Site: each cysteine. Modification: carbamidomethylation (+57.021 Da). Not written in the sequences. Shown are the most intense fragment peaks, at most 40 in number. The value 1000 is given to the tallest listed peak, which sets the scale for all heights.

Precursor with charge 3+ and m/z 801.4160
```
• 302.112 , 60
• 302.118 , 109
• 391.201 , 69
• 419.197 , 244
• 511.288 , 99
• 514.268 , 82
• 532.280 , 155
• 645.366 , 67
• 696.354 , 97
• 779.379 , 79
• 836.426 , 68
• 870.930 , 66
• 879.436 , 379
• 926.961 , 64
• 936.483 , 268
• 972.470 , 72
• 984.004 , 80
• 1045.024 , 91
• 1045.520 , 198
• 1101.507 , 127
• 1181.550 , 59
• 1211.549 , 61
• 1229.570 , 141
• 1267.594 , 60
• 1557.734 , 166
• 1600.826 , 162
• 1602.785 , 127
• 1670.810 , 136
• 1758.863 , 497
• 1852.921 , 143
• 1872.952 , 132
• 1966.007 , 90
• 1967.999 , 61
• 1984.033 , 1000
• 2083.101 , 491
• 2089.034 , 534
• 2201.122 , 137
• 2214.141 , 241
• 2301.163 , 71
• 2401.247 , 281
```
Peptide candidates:
  TSMVLLSLNTLQEFEEYKEK | 99%
Modified residues: none
Elemental formula: C107H172N24O36S
Monoisotopic mass: 2401.2087 Da
Error: +7.3 ppm
Explained intensity: 57%
Bonds covered: 11 of 19
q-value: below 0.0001
Neutral mass: 2401.226 Da
Ions assigned: y5+ (696.35), y7+ (972.47), y8+ (1101.51), y9+ (1229.57), y12+ (1557.73), y12++ (779.38), y14++ (879.44), y16+ (1984.03), y17+ (2083.10), y18+ (2214.14), y19+ (2301.16), b4+ (419.20), b5+ (532.28), b6+ (645.37), y9-H2O+ (1211.55), y14-NH3++ (870.93), y15-H2O+ (1852.92), y16-H2O+ (1966.01), y16-NH3++ (984.00), b3-H2O+ (302.12), b5-H2O+ (514.27), a4+ (391.20)

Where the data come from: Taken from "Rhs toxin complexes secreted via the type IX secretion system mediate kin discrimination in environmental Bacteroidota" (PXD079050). Sample species: Chryseobacterium nematophagum. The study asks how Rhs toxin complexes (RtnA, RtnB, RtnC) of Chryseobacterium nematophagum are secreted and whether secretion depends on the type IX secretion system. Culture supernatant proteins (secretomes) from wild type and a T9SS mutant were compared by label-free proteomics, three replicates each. Experimental condition: material: culture supernatant (secreted proteins); time: overnight culture; extract: TCA precipitation. The proteins were cleaved with trypsin. Spectrometer: timsTOF HT.